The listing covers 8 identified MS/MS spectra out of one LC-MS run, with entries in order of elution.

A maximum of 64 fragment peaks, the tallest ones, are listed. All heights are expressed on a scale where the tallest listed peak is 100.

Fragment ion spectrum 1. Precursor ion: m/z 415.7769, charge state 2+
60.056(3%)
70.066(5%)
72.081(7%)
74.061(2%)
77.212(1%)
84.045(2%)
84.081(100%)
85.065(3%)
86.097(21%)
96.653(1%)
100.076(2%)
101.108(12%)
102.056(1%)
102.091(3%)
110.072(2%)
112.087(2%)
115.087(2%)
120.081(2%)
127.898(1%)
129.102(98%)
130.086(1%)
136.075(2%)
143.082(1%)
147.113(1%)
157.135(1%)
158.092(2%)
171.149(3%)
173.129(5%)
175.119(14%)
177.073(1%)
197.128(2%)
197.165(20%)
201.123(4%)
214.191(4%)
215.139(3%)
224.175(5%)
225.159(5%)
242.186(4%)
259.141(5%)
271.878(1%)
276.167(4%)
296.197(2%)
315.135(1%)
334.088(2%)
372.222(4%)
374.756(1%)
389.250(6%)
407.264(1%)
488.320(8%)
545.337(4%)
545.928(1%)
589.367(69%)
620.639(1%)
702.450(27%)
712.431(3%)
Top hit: KITVLTR
Certainty: near certain
Ions assigned:
* 175.119 = y1
* 276.167 = y2
* 389.250 = y3
* 488.320 = y4
* 589.367 = y5
* 702.450 = y6
* 242.186 = b2
* 158.092 = y1-NH3
* 259.141 = y2-NH3
* 372.222 = y3-NH3
* 224.175 = b2-H2O
* 225.159 = b2-NH3
* 101.108 = a1
* 214.191 = a2
* 407.264 = precursor-NH3++
* 173.129 = int(TV-CO)
* 197.128 = int(IT-H2O)
* 201.123 = int(TV)
* 215.139 = int(IT)
* 72.081 = immonium V
* 74.061 = immonium T
* 84.081 = immonium K-NH3
* 86.097 = immonium L/I
* 112.087 = immonium R-NH3

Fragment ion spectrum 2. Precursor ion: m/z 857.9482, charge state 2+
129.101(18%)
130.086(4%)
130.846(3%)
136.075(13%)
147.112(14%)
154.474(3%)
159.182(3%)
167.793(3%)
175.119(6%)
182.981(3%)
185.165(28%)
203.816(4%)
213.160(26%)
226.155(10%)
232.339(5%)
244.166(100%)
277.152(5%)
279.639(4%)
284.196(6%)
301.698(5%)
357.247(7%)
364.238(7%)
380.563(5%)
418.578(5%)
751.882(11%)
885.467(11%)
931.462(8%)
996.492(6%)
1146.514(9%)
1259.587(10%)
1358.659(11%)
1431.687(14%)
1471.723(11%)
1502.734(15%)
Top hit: VIASSEDKTYTYIPK
Certainty: near certain
Ions assigned:
* 147.112 = y1
* 244.166 = y2
* 357.247 = y3
* 885.467 = y7
* 1431.687 = y12
* 1502.734 = y13
* 751.882 = y13++
* 213.160 = b2
* 284.196 = b3
* 931.462 = b9
* 1358.659 = b12
* 1471.723 = b13
* 129.101 = y1-H2O
* 130.086 = y1-NH3
* 226.155 = y2-H2O
* 185.165 = a2
* 277.152 = int(YI)
* 136.075 = immonium Y

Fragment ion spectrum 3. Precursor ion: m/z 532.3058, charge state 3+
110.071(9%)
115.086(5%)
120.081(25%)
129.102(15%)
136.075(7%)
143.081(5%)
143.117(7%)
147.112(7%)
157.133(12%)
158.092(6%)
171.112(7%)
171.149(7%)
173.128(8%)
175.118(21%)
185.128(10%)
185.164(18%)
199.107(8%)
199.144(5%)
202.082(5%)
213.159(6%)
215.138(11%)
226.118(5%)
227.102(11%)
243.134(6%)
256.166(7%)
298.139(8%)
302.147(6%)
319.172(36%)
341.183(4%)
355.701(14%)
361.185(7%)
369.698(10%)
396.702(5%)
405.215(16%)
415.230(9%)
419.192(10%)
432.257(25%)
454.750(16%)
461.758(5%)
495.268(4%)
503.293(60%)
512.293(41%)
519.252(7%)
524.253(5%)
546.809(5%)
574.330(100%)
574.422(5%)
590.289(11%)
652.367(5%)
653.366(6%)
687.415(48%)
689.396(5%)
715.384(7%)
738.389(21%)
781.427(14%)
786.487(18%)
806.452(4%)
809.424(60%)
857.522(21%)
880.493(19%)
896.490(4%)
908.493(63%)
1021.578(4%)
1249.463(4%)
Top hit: IRQNPEAVLAALGSR
Certainty: near certain
Ions assigned:
* 175.118 = y1
* 319.172 = y3
* 432.257 = y4
* 503.293 = y5
* 574.330 = y6
* 687.415 = y7
* 786.487 = y8
* 857.522 = y9
* 512.293 = b4
* 738.389 = b6
* 369.698 = b6++
* 809.424 = b7
* 405.215 = b7++
* 908.493 = b8
* 454.750 = b8++
* 1021.578 = b9
* 546.809 = b10++
* 158.092 = y1-NH3
* 302.147 = y3-NH3
* 415.230 = y4-NH3
* 495.268 = b4-NH3
* 361.185 = b6-NH3++
* 396.702 = b7-NH3++
* 781.427 = a7
* 880.493 = a8
* 115.086 = int(AA-CO)
* 143.081 = int(AA)
* 143.117 = int(AV-CO)
* 157.133 = int(LA-CO)
* 171.112 = int(AV)
* 185.128 = int(LA)
* 185.164 = int(VL-CO)
* 199.107 = int(PE-CO)
* 213.159 = int(VL)
* 227.102 = int(PE)
* 256.166 = int(LAA)
* 298.139 = int(PEA)

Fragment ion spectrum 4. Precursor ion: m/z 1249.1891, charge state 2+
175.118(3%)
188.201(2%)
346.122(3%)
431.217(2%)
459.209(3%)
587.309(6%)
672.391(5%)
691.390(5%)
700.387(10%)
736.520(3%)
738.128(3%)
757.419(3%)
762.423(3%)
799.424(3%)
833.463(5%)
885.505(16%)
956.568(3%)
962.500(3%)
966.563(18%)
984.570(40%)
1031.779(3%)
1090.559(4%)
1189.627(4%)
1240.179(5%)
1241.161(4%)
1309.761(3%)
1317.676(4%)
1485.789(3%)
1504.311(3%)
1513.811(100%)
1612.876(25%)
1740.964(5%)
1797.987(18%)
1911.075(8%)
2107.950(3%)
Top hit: KISEEIGKVPVQVQEAAGFVVNR
Certainty: near certain
Ions assigned:
* 175.118 = y1
* 691.390 = y6
* 762.423 = y7
* 833.463 = y8
* 962.500 = y9
* 1090.559 = y10
* 1189.627 = y11
* 1317.676 = y12
* 1513.811 = y14
* 1612.876 = y15
* 1740.964 = y16
* 1797.987 = y17
* 1911.075 = y18
* 587.309 = b5
* 700.387 = b6
* 757.419 = b7
* 885.505 = b8
* 984.570 = b9
* 966.563 = b9-H2O
* 672.391 = a6
* 1240.179 = precursor-H2O++
* 346.122 = int(SEE)
* 459.209 = int(ISEE)

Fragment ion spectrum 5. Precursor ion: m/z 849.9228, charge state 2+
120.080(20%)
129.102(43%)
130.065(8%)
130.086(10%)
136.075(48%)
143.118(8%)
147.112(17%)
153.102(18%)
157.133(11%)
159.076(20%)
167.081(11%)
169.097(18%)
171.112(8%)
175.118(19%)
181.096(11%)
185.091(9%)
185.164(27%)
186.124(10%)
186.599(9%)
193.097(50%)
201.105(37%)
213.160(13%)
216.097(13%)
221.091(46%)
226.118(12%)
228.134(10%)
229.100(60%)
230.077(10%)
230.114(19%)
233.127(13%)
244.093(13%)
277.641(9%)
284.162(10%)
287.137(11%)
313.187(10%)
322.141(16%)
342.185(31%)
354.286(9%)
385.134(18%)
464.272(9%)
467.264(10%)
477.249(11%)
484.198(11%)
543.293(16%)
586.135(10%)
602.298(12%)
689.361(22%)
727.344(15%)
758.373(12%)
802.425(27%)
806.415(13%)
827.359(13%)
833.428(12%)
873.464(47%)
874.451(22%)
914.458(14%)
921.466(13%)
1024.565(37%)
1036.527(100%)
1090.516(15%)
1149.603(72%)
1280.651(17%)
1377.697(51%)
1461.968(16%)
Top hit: GYTPMLYANQNWLK
Certainty: near certain
Ions assigned:
* 147.112 = y1
* 802.425 = y6
* 873.464 = y7
* 1036.527 = y8
* 1149.603 = y9
* 1280.651 = y10
* 1377.697 = y11
* 689.361 = y11++
* 221.091 = b2
* 322.141 = b3
* 129.102 = y1-H2O
* 130.086 = y1-NH3
* 543.293 = y4-NH3
* 193.097 = a2
* 201.105 = int(PM-CO)
* 229.100 = int(PM)
* 342.185 = int(PML)
* 136.075 = immonium Y

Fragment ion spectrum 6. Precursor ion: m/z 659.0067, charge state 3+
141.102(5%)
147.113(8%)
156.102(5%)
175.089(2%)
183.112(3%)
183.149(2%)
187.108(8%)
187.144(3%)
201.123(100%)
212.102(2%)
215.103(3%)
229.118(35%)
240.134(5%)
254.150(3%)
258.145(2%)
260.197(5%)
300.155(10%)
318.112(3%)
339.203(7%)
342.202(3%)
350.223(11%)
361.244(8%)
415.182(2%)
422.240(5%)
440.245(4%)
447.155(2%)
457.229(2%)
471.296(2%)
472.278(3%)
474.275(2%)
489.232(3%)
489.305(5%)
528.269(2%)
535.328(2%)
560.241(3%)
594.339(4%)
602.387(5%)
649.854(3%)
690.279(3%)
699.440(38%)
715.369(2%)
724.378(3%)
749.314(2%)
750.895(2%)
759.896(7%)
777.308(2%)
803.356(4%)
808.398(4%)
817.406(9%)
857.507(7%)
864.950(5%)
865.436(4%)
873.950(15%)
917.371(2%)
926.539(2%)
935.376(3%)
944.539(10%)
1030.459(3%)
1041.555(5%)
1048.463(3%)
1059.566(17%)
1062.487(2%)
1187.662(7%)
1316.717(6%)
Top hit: DILDAMEKDSGTPLQTLK
Certainty: near certain
Ions assigned:
* 147.113 = y1
* 260.197 = y2
* 361.244 = y3
* 489.305 = y4
* 602.387 = y5
* 699.440 = y6
* 350.223 = y6++
* 857.507 = y8
* 944.539 = y9
* 1059.566 = y10
* 1187.662 = y11
* 594.339 = y11++
* 1316.717 = y12
* 724.378 = y13++
* 759.896 = y14++
* 817.406 = y15++
* 873.950 = y16++
* 229.118 = b2
* 342.202 = b3
* 457.229 = b4
* 528.269 = b5
* 471.296 = y4-H2O
* 472.278 = y4-NH3
* 926.539 = y9-H2O
* 1041.555 = y10-H2O
* 649.854 = y12-H2O++
* 715.369 = y13-H2O++
* 750.895 = y14-H2O++
* 808.398 = y15-H2O++
* 864.950 = y16-H2O++
* 865.436 = y16-NH3++
* 201.123 = a2
* 240.134 = int(EK-H2O)
* 258.145 = int(EK)
* 300.155 = int(LDA)
* 318.112 = int(DAM)
* 339.203 = int(PLQ)
* 447.155 = int(DAME)

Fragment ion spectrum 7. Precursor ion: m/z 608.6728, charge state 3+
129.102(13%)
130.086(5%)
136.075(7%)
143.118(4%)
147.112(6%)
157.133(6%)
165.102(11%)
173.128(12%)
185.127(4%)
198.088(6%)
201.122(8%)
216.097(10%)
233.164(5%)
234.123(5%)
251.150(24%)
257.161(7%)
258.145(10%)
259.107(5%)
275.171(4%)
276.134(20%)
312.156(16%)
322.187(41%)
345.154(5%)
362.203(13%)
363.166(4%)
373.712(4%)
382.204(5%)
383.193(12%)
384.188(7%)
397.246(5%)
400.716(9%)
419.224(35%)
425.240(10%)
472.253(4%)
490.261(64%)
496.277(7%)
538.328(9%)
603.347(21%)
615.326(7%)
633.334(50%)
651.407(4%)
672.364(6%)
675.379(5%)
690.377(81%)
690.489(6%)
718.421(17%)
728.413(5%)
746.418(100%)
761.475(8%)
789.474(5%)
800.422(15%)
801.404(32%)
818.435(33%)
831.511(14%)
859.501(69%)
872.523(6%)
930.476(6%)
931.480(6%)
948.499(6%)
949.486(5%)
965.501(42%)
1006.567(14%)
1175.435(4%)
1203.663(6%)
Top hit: LHAPVDLLFQSIAGSQK
Certainty: near certain
Ions assigned:
* 147.112 = y1
* 275.171 = y2
* 362.203 = y3
* 419.224 = y4
* 490.261 = y5
* 603.347 = y6
* 690.377 = y7
* 818.435 = y8
* 965.501 = y9
* 251.150 = b2
* 322.187 = b3
* 633.334 = b6
* 746.418 = b7
* 373.712 = b7++
* 859.501 = b8
* 1006.567 = b9
* 129.102 = y1-H2O
* 130.086 = y1-NH3
* 257.161 = y2-H2O
* 258.145 = y2-NH3
* 472.253 = y5-H2O
* 672.364 = y7-H2O
* 800.422 = y8-H2O
* 801.404 = y8-NH3
* 400.716 = y8-H2O++
* 615.326 = b6-H2O
* 728.413 = b7-H2O
* 718.421 = a7
* 831.511 = a8
* 157.133 = int(IA-CO)
* 173.128 = int(SI-CO)
* 185.127 = int(IA)
* 198.088 = int(QS-H2O)
* 201.122 = int(SI)
* 216.097 = int(QS)
* 276.134 = int(FQ)
* 312.156 = int(PVD)
* 345.154 = int(FQS-H2O)
* 363.166 = int(FQS)
* 383.193 = int(APVD)
* 425.240 = int(PVDL)

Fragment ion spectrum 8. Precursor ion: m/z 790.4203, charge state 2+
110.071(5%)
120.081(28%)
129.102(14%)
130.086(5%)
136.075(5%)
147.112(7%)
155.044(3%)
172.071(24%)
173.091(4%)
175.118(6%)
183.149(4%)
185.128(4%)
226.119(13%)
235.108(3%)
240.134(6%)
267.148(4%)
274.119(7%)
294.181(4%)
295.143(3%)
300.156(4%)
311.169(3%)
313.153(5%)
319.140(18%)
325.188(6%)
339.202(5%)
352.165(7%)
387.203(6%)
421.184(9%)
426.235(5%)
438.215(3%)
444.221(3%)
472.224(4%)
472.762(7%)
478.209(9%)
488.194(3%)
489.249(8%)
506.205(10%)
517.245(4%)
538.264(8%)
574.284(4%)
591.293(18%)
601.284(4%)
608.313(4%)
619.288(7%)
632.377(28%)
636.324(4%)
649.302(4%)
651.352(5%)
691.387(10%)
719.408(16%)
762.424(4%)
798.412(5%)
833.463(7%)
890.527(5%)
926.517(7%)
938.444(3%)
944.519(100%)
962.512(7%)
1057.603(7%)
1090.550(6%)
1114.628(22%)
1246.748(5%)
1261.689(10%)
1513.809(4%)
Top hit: GNFFGLPQSPQLFK
Certainty: near certain
Ions assigned:
* 147.112 = y1
* 294.181 = y2
* 632.377 = y5
* 719.408 = y6
* 944.519 = y8
* 472.762 = y8++
* 1057.603 = y9
* 1114.628 = y10
* 1261.689 = y11
* 172.071 = b2
* 319.140 = b3
* 129.102 = y1-H2O
* 130.086 = y1-NH3
* 926.517 = y8-H2O
* 155.044 = b2-NH3
* 506.205 = b5-NH3
* 619.288 = b6-NH3
* 226.119 = int(PQ)
* 267.148 = int(FF-CO)
* 295.143 = int(FF)
* 313.153 = int(PQS)
* 339.202 = int(LPQ)
* 352.165 = int(FFG)
* 426.235 = int(LPQS)
* 538.264 = int(PQSPQ)
* 120.081 = immonium F

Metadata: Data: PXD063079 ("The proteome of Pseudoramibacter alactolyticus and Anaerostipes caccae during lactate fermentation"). Organisms in this study: Anaerostipes caccae and Pseudoramibacter alactolyticus. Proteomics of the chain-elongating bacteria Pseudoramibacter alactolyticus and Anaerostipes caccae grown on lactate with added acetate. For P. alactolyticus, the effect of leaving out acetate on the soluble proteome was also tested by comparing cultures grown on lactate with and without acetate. The sample: material: cells; time: mid-exponential phase. Cleavage enzyme: trypsin. Fragmentation by HCD; spectra measured on Q Exactive.